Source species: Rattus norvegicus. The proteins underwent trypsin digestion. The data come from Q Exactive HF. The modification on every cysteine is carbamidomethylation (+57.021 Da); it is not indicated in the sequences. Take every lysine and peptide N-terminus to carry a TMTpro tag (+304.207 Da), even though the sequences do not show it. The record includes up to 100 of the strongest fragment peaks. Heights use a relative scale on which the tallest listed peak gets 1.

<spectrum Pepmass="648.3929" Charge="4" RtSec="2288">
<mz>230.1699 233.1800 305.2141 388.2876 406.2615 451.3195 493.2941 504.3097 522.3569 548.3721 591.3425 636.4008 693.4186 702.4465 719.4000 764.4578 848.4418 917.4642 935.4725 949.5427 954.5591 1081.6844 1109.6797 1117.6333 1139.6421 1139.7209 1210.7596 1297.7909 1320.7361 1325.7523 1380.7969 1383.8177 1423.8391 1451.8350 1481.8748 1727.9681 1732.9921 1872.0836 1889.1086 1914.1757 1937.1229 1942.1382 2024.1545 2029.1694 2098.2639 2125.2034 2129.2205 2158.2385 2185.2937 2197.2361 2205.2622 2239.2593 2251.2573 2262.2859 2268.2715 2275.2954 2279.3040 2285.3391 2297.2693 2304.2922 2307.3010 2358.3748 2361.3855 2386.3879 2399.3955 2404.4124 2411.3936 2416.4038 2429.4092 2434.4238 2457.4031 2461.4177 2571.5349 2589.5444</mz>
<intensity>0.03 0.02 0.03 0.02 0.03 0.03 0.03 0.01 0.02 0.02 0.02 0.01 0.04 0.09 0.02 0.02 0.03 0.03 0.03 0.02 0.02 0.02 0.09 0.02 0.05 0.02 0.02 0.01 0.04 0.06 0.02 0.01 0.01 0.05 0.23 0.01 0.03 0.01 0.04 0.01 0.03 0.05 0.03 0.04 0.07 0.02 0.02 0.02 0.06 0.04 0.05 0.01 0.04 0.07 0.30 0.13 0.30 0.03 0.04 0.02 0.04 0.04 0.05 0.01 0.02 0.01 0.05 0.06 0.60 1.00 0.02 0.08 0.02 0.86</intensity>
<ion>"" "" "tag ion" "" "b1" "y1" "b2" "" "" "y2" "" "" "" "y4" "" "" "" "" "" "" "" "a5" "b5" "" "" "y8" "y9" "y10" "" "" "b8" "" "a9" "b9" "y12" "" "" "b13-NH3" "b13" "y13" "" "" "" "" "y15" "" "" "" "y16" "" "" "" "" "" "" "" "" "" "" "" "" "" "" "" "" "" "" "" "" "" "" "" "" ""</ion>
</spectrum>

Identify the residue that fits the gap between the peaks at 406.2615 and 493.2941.
Subtraction gives 87.0326, which matches the residue mass of serine (S) (87.0320).

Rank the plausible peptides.
#1 TSPSKPSSAPALRPGPK	secure